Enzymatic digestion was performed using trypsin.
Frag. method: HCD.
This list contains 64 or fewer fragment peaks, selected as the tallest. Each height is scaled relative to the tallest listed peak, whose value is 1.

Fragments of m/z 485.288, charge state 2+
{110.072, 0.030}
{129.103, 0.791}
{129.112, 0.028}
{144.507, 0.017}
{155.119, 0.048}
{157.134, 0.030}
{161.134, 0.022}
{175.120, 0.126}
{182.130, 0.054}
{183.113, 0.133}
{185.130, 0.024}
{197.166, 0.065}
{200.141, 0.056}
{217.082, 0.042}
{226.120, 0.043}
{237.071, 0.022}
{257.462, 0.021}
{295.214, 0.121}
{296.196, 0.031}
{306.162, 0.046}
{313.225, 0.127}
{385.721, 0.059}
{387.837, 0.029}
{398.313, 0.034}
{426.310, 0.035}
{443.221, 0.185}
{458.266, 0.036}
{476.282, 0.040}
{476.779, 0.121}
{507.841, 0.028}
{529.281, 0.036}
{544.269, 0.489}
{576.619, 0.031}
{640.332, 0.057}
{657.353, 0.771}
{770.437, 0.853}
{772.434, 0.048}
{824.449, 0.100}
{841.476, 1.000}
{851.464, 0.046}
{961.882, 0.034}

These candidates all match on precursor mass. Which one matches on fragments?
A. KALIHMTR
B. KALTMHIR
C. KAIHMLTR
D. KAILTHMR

Choose D, KAILTHMR.

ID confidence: secure
Peak assignments: imm. H (110.072) | internal-AI-CO (157.134) | y1 (175.120) | b2-H2O (182.130) | b2-NH3 (183.113) | internal-AI (185.130) | b2 (200.141) | b3-H2O (295.214) | b3-NH3 (296.196) | y2 (306.162) | b3 (313.225) | y6²⁺ (385.721) | a4 (398.313) | b4 (426.310) | y3 (443.221) | precursor-H2O²⁺ (476.282) | precursor-NH3²⁺ (476.779) | y4 (544.269) | y5-NH3 (640.332) | y5 (657.353) | y6 (770.437) | y7-NH3 (824.449) | y7 (841.476)